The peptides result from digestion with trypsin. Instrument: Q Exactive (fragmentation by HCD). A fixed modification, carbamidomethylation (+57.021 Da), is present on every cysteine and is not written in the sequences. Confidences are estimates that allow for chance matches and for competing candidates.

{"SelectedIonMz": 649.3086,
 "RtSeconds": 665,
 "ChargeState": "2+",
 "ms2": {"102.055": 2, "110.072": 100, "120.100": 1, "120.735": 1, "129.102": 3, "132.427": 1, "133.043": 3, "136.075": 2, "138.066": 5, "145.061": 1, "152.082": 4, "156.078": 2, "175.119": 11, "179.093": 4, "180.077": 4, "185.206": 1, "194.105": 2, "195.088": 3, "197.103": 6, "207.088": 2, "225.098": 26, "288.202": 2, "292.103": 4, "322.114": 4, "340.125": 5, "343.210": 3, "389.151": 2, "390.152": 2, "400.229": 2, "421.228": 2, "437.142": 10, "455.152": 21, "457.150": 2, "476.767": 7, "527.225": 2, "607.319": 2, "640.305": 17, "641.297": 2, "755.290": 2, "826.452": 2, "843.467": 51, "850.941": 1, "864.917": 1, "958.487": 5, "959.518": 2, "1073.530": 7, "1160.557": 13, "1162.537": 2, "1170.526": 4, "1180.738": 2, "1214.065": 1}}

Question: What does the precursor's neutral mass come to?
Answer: (m/z − 1.00728) × 2 = 1296.603 Da.

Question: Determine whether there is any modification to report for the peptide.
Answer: No, none to report.

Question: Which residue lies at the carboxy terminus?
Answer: Arginine, i.e. R.

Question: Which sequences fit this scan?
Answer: HSDDPTTQQIR (prob. 99%)

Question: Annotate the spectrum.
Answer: imm H (110.07), y7 (843.47), b2 (225.10), b4 (455.15), prec-18^2 (640.31), y10 (1160.56), y1 (175.12), b4-18 (437.14), y9 (1073.53), a2 (197.10), b3 (340.13), y8 (958.49), b3-18 (322.11), b2-18 (207.09), y2 (288.20)

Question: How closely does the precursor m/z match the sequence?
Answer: From the calculated m/z, 649.3102, an error of -2.5 ppm follows.

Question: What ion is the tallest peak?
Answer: m/z 110.072 = imm H; the immonium ion of histidine.

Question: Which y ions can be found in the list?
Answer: y1, y2, y7, y8, y9 and y10.

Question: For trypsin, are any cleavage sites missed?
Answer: Missed cleavages: none.